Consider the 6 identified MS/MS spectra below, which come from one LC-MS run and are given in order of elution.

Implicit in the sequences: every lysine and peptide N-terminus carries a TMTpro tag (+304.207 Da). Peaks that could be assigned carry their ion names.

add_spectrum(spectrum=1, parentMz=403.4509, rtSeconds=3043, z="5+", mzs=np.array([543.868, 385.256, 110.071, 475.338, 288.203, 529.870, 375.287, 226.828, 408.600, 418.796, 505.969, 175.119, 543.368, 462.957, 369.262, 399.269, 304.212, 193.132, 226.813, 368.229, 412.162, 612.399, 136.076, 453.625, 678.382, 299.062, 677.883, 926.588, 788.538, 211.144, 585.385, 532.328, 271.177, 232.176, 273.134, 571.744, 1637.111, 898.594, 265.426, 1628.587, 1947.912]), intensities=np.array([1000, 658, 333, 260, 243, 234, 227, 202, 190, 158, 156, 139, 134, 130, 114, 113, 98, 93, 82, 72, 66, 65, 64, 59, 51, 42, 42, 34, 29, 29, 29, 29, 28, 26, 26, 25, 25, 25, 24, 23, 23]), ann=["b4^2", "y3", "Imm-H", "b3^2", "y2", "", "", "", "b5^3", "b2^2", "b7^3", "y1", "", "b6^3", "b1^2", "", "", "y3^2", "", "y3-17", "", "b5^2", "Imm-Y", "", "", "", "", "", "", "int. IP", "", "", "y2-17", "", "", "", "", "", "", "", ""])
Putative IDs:
1) KVIHHYEIPLR, 99%

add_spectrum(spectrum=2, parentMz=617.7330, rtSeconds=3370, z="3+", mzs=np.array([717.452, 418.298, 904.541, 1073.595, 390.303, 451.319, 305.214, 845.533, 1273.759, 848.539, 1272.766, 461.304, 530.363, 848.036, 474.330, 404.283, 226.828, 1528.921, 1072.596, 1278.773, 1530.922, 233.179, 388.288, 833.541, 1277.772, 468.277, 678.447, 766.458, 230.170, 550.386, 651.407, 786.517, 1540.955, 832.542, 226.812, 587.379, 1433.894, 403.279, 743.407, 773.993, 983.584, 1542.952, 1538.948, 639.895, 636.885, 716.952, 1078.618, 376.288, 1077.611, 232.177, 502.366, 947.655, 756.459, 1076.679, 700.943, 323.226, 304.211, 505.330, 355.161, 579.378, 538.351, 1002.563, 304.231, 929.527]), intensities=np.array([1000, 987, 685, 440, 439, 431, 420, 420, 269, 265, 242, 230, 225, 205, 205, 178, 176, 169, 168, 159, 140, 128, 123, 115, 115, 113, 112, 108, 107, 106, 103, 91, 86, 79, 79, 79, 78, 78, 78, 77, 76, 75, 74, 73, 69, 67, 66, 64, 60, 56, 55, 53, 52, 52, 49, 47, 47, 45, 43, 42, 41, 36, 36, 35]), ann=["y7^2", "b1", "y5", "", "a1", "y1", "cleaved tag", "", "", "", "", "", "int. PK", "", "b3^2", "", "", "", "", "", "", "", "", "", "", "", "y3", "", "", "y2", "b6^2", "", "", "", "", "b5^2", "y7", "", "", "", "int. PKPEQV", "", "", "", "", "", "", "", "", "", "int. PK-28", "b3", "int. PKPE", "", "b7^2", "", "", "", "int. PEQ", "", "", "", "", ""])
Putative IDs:
1) IPKPEQVK, 95%

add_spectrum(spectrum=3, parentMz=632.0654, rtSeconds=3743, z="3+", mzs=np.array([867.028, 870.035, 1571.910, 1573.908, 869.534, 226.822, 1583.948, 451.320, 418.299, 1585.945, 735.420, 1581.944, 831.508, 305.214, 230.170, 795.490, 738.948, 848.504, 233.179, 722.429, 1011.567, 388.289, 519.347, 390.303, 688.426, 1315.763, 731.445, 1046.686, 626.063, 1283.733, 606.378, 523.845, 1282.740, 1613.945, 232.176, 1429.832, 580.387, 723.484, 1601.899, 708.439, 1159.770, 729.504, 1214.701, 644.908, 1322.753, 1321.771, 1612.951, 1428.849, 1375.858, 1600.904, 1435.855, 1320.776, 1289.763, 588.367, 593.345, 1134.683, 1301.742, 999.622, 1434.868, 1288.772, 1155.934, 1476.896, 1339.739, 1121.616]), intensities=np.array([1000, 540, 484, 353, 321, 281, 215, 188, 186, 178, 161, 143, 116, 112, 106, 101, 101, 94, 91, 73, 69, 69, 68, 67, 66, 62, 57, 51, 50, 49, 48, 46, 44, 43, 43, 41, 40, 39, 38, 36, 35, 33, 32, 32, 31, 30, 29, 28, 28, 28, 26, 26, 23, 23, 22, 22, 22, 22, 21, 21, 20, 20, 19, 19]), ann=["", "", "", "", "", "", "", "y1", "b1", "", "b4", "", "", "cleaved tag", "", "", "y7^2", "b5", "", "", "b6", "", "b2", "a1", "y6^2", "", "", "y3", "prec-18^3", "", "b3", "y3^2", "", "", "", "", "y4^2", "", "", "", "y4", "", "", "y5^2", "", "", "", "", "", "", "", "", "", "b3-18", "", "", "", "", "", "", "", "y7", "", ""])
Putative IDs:
1) LTSELYKK, 99%

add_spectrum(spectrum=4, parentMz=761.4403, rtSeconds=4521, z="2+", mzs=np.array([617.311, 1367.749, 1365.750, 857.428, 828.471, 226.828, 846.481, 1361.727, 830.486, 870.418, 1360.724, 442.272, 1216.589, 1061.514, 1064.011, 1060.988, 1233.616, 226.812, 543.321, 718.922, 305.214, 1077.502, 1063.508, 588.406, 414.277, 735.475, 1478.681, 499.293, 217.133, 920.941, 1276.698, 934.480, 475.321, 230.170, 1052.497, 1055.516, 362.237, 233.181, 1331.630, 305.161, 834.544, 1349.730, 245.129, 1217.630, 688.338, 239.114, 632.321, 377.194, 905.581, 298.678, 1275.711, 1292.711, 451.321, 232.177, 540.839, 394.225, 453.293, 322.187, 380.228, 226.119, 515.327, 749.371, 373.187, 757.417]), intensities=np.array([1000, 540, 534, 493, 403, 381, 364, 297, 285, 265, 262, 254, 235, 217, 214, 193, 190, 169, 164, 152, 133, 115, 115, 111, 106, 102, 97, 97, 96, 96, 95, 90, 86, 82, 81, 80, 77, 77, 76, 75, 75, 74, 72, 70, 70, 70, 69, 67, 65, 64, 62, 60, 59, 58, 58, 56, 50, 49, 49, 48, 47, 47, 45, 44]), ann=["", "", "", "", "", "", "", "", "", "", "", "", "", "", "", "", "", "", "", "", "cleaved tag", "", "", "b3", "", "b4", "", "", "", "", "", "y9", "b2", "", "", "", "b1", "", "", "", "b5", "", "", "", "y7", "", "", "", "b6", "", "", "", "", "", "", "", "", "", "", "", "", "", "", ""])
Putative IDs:
1) GILFVAAAGNER, 99%

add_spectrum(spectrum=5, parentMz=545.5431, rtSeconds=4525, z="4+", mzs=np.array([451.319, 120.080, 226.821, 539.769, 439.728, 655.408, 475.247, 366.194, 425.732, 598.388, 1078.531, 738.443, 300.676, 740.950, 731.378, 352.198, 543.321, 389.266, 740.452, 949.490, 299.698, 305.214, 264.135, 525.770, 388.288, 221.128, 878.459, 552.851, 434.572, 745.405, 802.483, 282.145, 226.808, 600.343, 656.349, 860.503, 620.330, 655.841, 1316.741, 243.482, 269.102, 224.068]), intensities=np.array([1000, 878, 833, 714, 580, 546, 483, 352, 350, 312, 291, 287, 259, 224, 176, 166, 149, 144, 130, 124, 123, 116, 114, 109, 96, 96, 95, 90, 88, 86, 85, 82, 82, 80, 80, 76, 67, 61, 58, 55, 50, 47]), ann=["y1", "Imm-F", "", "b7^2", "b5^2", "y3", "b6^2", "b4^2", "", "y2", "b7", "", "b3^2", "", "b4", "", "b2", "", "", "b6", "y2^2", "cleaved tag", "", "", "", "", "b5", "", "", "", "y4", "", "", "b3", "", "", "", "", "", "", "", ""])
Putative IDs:
1) THGMFAEPTTFGFK, 99%

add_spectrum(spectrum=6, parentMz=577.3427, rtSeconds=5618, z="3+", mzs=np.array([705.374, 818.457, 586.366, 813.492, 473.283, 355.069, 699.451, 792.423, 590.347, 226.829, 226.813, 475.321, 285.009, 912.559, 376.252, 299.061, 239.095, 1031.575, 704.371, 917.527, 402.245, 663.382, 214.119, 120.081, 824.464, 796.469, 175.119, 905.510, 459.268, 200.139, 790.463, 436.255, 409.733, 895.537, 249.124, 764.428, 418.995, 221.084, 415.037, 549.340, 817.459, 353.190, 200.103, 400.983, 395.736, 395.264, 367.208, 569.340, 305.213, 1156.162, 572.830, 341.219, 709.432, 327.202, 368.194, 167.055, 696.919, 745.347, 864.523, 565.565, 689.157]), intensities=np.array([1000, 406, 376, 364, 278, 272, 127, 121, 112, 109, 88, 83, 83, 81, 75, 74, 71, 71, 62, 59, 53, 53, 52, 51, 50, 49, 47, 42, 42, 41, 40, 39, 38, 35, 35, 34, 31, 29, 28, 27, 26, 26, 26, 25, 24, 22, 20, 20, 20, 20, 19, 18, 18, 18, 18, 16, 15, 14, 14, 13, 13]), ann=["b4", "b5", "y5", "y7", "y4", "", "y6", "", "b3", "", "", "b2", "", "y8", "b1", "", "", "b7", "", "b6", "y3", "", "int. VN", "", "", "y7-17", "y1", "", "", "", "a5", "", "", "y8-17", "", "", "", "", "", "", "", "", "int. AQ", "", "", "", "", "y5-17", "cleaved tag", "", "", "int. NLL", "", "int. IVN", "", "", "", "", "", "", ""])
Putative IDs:
1) AVDDIVNLLAQVR, 99%

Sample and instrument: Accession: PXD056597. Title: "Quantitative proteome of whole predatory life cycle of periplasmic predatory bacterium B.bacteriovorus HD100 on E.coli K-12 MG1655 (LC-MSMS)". organism=Bdellovibrio bacteriovorus HD100. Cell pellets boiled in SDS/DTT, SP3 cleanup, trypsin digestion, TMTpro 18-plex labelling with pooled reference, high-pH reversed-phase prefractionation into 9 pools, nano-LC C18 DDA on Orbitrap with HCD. The sample: strain: HD100 and K-12 MG1655; material: cell pellet; genotype: wild type; medium: Ca/HEPES buffer. Digestion of the proteins employed trypsin. Spectra from Orbitrap Fusion Lumos.